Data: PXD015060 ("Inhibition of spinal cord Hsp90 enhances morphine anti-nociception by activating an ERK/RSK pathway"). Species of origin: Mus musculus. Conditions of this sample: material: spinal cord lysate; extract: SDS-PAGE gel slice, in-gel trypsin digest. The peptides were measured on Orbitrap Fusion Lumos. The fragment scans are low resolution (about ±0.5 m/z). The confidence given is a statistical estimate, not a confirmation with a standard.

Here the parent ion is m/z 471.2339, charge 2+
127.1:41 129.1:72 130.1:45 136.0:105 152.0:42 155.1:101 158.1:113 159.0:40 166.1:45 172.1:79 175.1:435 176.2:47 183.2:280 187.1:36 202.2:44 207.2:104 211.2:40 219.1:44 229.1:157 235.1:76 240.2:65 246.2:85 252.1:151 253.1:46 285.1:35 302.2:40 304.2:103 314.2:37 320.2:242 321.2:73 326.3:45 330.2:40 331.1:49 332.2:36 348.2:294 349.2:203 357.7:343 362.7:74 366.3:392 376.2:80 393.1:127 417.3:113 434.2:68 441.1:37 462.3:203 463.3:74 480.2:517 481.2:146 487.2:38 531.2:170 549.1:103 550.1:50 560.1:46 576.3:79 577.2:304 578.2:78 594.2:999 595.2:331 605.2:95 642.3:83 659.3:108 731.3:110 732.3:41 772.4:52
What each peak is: 175.1 [y1] | 246.2 [y2] | 393.1 [y3] | 480.2 [y4] | 594.2 [y5] | 731.3 [y6] | 366.3 [y6++] | 211.2 [b2] | 348.2 [b3] | 549.1 [b5] | 158.1 [y1-NH3] | 229.1 [y2-NH3] | 376.2 [y3-NH3] | 576.3 [y5-H2O] | 577.2 [y5-NH3] | 330.2 [b3-H2O] | 331.1 [b3-NH3] | 531.2 [b5-H2O] | 183.2 [a2] | 320.2 [a3] | 481.2 [y4 iso1] | 550.1 [b5 iso1] | 578.2 [y5-NH3 iso1] | 595.2 [y5 iso1] | 732.3 [y6 iso1]
What it could be:
  (-nh3)-QVHNSFAR	confident
Mods: ammonia loss on the N-terminus; Monoisotopic mass: 940.4515 Da; Error: +1.8 ppm; Intensity explained: 63%; Backbone bonds with an ion: 6 of 7; Source protein: Ubiquitin carboxyl-terminal hydrolase isozyme L5 (Uchl5, Q9WUP7); Protein's organism: Mus musculus; Precursor neutral mass: 940.453 Da; Residues the ladder does not order: Q1-V2